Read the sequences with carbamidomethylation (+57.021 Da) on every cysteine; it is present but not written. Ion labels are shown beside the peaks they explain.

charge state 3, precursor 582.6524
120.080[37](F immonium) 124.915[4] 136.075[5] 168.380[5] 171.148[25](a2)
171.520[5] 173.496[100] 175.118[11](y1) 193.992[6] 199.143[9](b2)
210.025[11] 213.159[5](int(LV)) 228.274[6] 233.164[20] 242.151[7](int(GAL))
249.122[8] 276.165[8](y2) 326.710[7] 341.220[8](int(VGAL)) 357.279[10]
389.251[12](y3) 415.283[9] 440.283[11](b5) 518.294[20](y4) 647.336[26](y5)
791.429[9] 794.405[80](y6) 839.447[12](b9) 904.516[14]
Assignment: VVGALVDQGIFEELTR [firm]
PTMs: none
Formula: C78H128N20O25
Intensity explained: 55%
Bonds covered: 9 of 15
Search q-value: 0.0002
Protein: TBC1 domain family member 9B (Tbc1d9b, Q5SVR0)
Protein positions: 633-648
Organism: Mus musculus

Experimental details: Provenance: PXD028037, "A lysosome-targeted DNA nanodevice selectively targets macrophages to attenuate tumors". The biological source of the sample is Mus musculus. Digestion protease: trypsin. The fragmentation method was HCD, and the measurements were made on Orbitrap Fusion Lumos.